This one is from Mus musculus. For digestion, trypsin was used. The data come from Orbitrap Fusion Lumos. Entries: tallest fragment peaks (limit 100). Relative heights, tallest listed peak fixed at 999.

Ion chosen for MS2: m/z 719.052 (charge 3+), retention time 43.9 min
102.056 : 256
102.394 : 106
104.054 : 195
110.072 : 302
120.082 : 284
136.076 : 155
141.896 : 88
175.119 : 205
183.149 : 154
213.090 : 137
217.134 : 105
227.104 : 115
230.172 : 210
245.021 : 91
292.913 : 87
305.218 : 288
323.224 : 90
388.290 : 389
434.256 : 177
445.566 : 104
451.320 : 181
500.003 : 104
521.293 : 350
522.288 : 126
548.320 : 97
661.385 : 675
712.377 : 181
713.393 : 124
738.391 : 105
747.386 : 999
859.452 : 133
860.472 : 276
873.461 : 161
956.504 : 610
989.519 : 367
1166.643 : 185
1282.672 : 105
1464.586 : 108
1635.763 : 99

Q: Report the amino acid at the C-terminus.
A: That is arginine (R).

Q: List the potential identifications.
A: [+304.2071]-ESPEIEPLPFTLAHDR (99%)

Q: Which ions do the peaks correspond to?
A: [(102.06, "immonium E"), (110.07, "immonium H"), (120.08, "immonium F"), (175.12, "y1+"), (227.10, "internal PE"), (305.22, "whole tag"), (434.26, "b1+"), (521.29, "b2+"), (712.38, "y6+"), (747.39, "b4+"), (859.45, "y7+"), (860.47, "b5+"), (956.50, "y8+"), (989.52, "b6+"), (1166.64, "y10+")]

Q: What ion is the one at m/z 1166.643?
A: The ion observed at m/z 1166.643 is y10+. It represents the last 10 residues (PLPFTLAHDR), charge 1+.

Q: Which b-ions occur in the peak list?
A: b1, b2, b4, b5 and b6.

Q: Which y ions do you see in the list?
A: y1, y6, y7, y8 and y10.

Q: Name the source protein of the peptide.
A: Dual E2 ubiquitin-conjugating enzyme/E3 ubiquitin-protein ligase BIRC6 (Birc6, O88738), residues 2335 to 2350.